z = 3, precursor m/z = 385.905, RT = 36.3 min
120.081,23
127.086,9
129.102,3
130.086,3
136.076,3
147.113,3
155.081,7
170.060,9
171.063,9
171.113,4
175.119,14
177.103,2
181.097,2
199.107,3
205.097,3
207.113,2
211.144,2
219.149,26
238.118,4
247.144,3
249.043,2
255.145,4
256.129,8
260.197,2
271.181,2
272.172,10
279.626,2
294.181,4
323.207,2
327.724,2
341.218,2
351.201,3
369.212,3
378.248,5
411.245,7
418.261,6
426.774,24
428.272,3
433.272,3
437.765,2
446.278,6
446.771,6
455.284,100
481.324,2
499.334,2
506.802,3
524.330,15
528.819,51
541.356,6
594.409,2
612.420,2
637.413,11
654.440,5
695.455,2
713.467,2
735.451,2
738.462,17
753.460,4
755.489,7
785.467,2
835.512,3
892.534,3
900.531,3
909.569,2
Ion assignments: 175.119 -> y1 +R, 272.172 -> y2 +P, 428.272 -> y3 +R, 541.356 -> y4 +L, 271.181 -> y4++, 654.440 -> y5 +L, 327.724 -> y5++, 755.489 -> y6 +T, 378.248 -> y6++, 426.774 -> y7++ +P, 909.569 -> y8 +G, 455.284 -> y8++, 528.819 -> y9++ +F, 247.144 -> b2 +VF, 255.145 -> y2-NH3, 411.245 -> y3-NH3, 524.330 -> y4-NH3, 637.413 -> y5-NH3, 738.462 -> y6-NH3, 835.512 -> y7-NH3, 418.261 -> y7-NH3++, 892.534 -> y8-NH3, 446.278 -> y8-H2O++, 446.771 -> y8-NH3++, 219.149 -> a2, 127.086 -> int. GP-CO, 155.081 -> int. GP, 171.113 -> int. PT-CO, 177.103 -> int. FG-CO, 181.097 -> int. PT-H2O, 199.107 -> int. PT, 205.097 -> int. FG, 238.118 -> int. GPT-H2O, 256.129 -> int. GPT, 369.212 -> int. GPTL, 120.081 -> F immonium
Proposed peptide: VFGPTLLRPR (0.99)
Elemental formula: C54H90N16O12 | Matched intensity: 84% | Bonds covered: 9 of 9 | Protein: Rho GTPase-activating protein 45 (ARHGAP45, Q92619) | Residues: 933-942

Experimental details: organism=Homo sapiens. The sample: clinical group: histologically normal; time: adult; material: monocytes; extract: basic reversed-phase peptide fractionation; method: basic reversed-phase fractionation, LTQ Orbitrap Elite; fraction: 07. Acquired with HCD fragmentation.